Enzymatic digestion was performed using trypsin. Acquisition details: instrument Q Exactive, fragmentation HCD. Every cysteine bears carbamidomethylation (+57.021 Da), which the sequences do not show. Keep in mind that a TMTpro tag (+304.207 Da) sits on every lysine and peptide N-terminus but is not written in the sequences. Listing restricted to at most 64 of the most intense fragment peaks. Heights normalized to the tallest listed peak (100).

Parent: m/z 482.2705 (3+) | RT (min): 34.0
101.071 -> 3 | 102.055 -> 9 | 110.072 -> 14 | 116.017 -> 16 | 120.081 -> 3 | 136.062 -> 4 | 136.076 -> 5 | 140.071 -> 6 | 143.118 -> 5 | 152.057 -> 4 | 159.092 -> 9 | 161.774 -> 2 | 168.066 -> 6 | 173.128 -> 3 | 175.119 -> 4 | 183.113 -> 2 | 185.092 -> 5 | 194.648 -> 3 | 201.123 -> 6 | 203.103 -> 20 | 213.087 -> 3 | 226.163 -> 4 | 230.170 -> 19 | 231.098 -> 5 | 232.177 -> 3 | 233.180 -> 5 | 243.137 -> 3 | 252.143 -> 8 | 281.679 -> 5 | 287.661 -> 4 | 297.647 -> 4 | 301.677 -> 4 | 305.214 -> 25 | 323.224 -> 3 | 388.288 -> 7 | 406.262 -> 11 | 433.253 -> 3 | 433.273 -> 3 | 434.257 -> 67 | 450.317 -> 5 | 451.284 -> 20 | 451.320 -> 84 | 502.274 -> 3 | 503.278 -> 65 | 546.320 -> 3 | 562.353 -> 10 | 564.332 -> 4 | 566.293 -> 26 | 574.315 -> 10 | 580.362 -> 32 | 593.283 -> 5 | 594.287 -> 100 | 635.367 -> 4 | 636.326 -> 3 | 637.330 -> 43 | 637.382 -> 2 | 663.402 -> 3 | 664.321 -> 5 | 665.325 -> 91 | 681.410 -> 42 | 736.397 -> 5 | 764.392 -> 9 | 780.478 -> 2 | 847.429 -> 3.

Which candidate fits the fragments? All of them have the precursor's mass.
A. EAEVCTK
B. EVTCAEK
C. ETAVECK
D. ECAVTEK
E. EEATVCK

Option: D; peptide: ECAVTEK. Matched ions (b and y): 3 for A, 4 for B, 3 for C, 9 for D and 3 for E.

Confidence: 0.99
Marked peaks: imm(E) (102.06); internal VT-28 (173.13); internal VT-18 (183.11); internal VT (201.12); internal TE-28 (203.10); internal TE-18 (213.09); y1^2+ (226.16); internal TE (231.10); y2-18^2+ (281.68); cleaved tag (305.21); a1 (406.26); b1 (434.26); y1 (451.32); y2-18 (562.35); a2 (566.29); y2 (580.36); b2 (594.29); a3 (637.33); y3-18 (663.40); b3 (665.33); y3 (681.41); a4 (736.40); b4 (764.39); y4 (780.48); b5-18 (847.43)